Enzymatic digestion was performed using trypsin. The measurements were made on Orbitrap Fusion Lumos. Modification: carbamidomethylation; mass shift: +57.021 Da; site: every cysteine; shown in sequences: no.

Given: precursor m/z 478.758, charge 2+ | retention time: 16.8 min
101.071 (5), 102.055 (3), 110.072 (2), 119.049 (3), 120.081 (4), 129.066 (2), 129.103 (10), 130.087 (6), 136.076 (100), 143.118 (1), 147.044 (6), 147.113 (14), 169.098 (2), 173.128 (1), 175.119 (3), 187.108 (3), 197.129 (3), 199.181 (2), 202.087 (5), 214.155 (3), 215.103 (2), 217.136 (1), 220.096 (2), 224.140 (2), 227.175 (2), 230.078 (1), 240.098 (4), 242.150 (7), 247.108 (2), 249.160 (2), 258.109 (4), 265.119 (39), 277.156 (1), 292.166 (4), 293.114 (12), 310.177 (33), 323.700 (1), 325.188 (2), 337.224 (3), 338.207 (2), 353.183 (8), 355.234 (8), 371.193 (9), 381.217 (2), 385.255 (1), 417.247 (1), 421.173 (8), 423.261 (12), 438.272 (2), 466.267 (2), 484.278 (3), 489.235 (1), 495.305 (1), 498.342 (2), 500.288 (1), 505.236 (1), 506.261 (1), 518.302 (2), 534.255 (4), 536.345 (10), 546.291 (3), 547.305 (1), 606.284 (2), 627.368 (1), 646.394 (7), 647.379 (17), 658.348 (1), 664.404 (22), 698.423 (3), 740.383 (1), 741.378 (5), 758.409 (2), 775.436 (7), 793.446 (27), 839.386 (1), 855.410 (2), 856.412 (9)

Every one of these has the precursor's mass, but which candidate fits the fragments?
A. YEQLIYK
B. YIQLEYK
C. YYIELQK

Answer: A

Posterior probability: 99%
Ion assignments: 147.113 -> y1 +K, 310.177 -> y2 +Y, 423.261 -> y3 +I, 536.345 -> y4 +L, 664.404 -> y5 +Q, 793.446 -> y6 +E, 293.114 -> b2 +YE, 421.173 -> b3 +Q, 534.255 -> b4 +L, 129.103 -> y1-18, 130.087 -> y1-17, 292.166 -> y2-18, 647.379 -> y5-17, 775.436 -> y6-18, 265.119 -> a2, 506.261 -> a4, 199.181 -> internal-LI-28, 214.155 -> internal-QL-28, 227.175 -> internal-LI, 240.098 -> internal-EQ-18, 242.150 -> internal-QL, 249.160 -> internal-IY-28, 258.109 -> internal-EQ, 277.156 -> internal-IY, 353.183 -> internal-EQL-18, 355.234 -> internal-QLI, 371.193 -> internal-EQL, 484.278 -> internal-EQLI, 518.302 -> internal-QLIY, 101.071 -> imm. Q, 102.055 -> imm. E, 136.076 -> imm. Y